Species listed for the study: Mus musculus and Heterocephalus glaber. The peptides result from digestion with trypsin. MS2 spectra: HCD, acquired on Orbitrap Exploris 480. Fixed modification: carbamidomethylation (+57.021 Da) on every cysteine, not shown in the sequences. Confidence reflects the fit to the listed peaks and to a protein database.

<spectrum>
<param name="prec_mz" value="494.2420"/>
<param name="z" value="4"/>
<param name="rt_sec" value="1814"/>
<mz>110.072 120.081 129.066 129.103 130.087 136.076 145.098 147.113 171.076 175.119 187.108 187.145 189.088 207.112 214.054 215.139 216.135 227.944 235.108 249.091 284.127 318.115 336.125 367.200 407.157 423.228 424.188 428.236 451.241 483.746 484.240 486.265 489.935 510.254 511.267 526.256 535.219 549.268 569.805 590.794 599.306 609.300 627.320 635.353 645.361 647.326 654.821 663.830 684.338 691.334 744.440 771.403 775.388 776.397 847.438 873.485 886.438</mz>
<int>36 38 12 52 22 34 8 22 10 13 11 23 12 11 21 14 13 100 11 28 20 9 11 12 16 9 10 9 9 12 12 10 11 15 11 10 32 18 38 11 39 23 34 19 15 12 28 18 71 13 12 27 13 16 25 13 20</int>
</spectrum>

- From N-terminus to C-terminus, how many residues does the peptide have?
  It has 18 residues.

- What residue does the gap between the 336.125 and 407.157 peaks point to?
  The observed gap, 71.032, agrees with the residue mass of alanine (A), 71.037.

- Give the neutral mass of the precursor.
  Multiplying (m/z − 1.00728) by 4 gives a neutral mass of 1972.939 Da.

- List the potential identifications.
  TM[+15.9949]SAQIEGGVHSLHSFEK
Chance of being right: 0.99

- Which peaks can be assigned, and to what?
  110.072 [immonium H], 120.081 [immonium F], 129.103 [y1-H2O], 130.087 [y1-NH3], 147.113 [y1], 249.091 [b2], 318.115 [b3-H2O], 336.125 [b3], 407.157 [b4], 423.228 [y3], 483.746 [y8-H2O++], 484.240 [y8-NH3++], 510.254 [y4], 535.219 [b5], 590.794 [y11-NH3++], 599.306 [y11++], 647.326 [y5], 654.821 [y12-H2O++], 663.830 [y12++], 775.388 [y14-H2O++], 847.438 [y7]

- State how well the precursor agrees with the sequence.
  The calculated m/z equals 494.2401; accordingly, the error equals +3.9 ppm.

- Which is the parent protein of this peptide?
  Inosine-5'-monophosphate dehydrogenase (Impdh1, A0AAX6R7I1, Heterocephalus glaber), residues 551 to 568.

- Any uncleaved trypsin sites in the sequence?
  None present.